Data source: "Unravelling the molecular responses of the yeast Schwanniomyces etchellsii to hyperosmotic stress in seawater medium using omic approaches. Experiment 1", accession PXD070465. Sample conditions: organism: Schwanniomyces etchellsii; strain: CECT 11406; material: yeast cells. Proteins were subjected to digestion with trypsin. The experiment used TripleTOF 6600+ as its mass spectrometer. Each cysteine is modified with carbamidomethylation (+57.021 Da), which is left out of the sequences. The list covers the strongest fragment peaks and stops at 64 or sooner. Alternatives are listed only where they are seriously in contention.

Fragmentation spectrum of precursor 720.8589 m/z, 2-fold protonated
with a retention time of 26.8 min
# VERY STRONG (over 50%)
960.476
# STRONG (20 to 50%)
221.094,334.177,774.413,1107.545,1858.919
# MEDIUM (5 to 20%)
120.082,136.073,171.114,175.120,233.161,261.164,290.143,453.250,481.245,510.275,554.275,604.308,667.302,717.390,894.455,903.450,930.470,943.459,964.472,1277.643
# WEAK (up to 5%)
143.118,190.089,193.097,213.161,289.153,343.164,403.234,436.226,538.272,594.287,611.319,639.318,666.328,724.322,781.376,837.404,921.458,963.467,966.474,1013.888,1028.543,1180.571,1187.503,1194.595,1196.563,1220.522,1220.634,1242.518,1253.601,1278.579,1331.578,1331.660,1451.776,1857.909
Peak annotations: 175.120 -> y1+ +R; 290.143 -> y2+ +D; 403.234 -> y3+ +I; 604.308 -> y5+ +NS; 717.390 -> y6+ +I; 774.413 -> y7+ +G; 903.450 -> y8+ +E; 960.476 -> y9+ +G; 1107.545 -> y10+ +F; 554.275 -> y10++; 1220.634 -> y11+ +L; 1277.643 -> y12+ +G; 639.318 -> y12++; 221.094 -> b2+ +YG; 334.177 -> b3+ +L; 481.245 -> b4+ +F; 538.272 -> b5+ +G; 667.302 -> b6+ +E; 724.322 -> b7+ +G; 837.404 -> b8+ +I; 943.459 -> y9-NH3+; 193.097 -> a2+; 453.250 -> a4+; 510.275 -> a5+; 143.118 -> internal GL-CO; 171.114 -> internal GL; 120.082 -> Imm-F
Top hit: YGLFGEGINSIDR
Est. probability: 0.99
Also possible: none in contention
Monoisotopic mass: 1439.7045 Da; Backbone bonds with an ion: 11 of 12; Neutral mass: 1439.703 Da; Order taken from the database: N9-S10